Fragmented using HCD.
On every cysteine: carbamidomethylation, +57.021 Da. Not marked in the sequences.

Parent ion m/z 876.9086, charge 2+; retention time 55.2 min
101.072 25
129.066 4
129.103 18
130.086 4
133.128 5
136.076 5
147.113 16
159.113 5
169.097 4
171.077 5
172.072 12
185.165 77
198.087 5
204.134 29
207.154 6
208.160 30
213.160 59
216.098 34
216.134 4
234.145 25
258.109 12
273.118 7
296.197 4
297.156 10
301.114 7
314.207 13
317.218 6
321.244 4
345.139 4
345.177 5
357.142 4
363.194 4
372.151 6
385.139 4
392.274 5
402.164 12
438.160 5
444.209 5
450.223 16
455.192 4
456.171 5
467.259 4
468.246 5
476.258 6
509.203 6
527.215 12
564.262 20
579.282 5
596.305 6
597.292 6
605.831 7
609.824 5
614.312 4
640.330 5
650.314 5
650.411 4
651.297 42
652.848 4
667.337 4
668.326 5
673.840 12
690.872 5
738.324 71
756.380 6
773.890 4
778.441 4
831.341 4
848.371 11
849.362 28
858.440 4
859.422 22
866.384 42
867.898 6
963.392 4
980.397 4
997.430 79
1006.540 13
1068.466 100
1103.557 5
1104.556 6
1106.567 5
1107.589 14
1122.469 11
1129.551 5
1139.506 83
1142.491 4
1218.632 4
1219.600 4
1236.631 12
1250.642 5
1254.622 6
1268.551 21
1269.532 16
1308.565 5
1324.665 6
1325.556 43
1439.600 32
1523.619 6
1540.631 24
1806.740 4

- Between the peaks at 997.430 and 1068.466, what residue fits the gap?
  Peak-to-peak difference 71.036; matches alanine (A), residue mass 71.037.

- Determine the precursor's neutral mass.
  1751.803 Da, obtained as 2 × (m/z − 1.00728).

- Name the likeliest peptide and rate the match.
  VLTNGEAAMQSSNSESK (99%)

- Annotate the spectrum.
  101.072 = imm. Q, 129.103 = y1-H2O, 130.086 = y1-NH3, 147.113 = y1, 172.072 = int(NG), 185.165 = a2, 198.087 = int(TN-H2O), 213.160 = b2, 216.098 = int(TN), 216.134 = y2-H2O, 234.145 = y2, 258.109 = int(GEA), 273.118 = int(TNG), 296.197 = b3-H2O, 301.114 = int(NGE), 314.207 = b3, 345.177 = y3-H2O, 363.194 = y3, 372.151 = int(NGEA), 402.164 = int(TNGE), 450.223 = y4, 467.259 = b5-H2O, 468.246 = b5-NH3, 564.262 = y5, 596.305 = b6-H2O, 597.292 = b6-NH3, 614.312 = b6, 651.297 = y6, 667.337 = b7-H2O, 668.326 = b7-NH3, 738.324 = y7, 756.380 = b8, 848.371 = y8-H2O, 849.362 = y8-NH3, 866.384 = y8, 867.898 = parent-H2O^2, 980.397 = y9-NH3, 997.430 = y9, 1068.466 = y10, 1122.469 = y11-NH3, 1139.506 = y11, 1268.551 = y12, 1325.556 = y13, 1439.600 = y14, 1523.619 = y15-NH3, 1540.631 = y15